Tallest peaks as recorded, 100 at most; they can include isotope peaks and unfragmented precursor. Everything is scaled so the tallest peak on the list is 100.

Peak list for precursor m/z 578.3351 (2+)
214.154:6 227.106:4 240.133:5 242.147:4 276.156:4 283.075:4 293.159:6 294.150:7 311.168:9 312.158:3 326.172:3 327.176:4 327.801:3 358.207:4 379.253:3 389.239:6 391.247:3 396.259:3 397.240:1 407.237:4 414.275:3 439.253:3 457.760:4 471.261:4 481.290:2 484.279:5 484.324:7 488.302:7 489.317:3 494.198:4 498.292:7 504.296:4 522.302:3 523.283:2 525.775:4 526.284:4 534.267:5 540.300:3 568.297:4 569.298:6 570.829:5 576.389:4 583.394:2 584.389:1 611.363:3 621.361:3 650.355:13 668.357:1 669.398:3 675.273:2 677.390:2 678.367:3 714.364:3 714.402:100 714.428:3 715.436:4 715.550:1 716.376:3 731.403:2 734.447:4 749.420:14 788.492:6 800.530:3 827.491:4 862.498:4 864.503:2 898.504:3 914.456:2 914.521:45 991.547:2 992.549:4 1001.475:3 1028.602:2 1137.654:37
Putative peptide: QISIPEVIEK
ID confidence: 99%
Modifications: none | Formula: C52H90N12O17 | Monoisotopic mass: 1154.6547 Da | Precursor mass error: +0.8 ppm | Cleavages seen: 6 of 9 | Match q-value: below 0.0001 | Species: Brucella abortus | Observed mass: 1154.656 Da
Explained peaks:
276.156: y2
389.239: y3
488.302: y4
714.402: y6
827.491: y7
914.521: y8
457.760: y8 2+
242.147: b2
668.357: b6
311.168: b3-H2O
312.158: b3-NH3
522.302: b5-NH3
650.355: b6-H2O
749.420: b7-H2O
862.498: b8-H2O
991.547: b9-H2O
992.549: b9-NH3
214.154: a2
326.172: int PEV
439.253: int IPEV
568.297: int PEVIE

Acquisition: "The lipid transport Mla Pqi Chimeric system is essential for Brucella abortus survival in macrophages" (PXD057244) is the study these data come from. The biological source of the sample is Brucella abortus. The sample: material: cell lysate; extract: Strep-tag affinity pull-down of MpcA (MagStrep XT beads). The protein sample was treated with trypsin for digestion. Instrument = timsTOF Pro.